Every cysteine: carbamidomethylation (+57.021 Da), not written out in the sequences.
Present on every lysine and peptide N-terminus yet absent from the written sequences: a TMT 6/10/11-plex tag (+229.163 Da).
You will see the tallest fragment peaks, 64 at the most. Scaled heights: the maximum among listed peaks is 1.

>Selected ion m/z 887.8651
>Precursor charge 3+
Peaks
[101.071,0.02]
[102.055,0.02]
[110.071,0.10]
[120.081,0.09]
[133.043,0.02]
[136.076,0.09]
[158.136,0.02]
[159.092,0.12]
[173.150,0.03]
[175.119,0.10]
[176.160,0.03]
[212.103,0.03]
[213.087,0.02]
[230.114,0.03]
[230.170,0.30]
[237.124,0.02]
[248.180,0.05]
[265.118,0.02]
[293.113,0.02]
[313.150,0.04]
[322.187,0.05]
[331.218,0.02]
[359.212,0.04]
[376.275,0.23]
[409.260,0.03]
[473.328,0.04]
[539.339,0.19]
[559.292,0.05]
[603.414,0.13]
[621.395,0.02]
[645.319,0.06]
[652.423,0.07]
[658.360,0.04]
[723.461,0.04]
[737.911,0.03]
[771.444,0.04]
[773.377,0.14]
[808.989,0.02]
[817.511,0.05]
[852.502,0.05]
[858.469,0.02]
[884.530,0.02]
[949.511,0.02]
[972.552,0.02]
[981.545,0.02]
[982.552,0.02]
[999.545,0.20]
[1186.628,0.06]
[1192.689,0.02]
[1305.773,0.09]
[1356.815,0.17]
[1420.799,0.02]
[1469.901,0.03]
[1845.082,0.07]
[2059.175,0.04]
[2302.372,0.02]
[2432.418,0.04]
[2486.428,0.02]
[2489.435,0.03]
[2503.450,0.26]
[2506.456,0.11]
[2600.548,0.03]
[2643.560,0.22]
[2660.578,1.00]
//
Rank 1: EAEVLLKDLFLDVDKAR
Est. probability: 99%
PTMs: only the fixed ones
Mass error: +0.5 ppm
Matched intensity: 28%
Cleavages seen: 12 of 16
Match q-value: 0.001
Peak labels:
m/z 230.170: whole tag
m/z 1356.815: b8
m/z 603.414: y3
m/z 175.119: y1
m/z 1305.773: y9
m/z 120.081: Imm-F
m/z 1845.082: b12
m/z 817.511: y5
m/z 559.292: b3
m/z 2059.175: b14
m/z 359.212: b1
m/z 658.360: b4
m/z 771.444: b5
m/z 409.260: y5++
m/z 1469.901: b9
m/z 1192.689: y8
m/z 102.055: Imm-E
m/z 621.395: b7++
m/z 808.989: b10++
m/z 331.218: a1
m/z 1420.799: y10
m/z 884.530: b6

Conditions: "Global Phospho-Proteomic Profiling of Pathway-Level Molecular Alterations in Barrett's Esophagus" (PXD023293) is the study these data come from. The biological material was derived from Homo sapiens. Recorded for this sample: material: esophageal biopsy; multiplexed: Barrett's esophagus, paired adjacent normal and non-Barrett's control biopsies. Digest: trypsin. For these measurements the instrument was Q Exactive HF-X. Processing: isotope clusters collapsed and converted to charge 1; other peaks left as measured.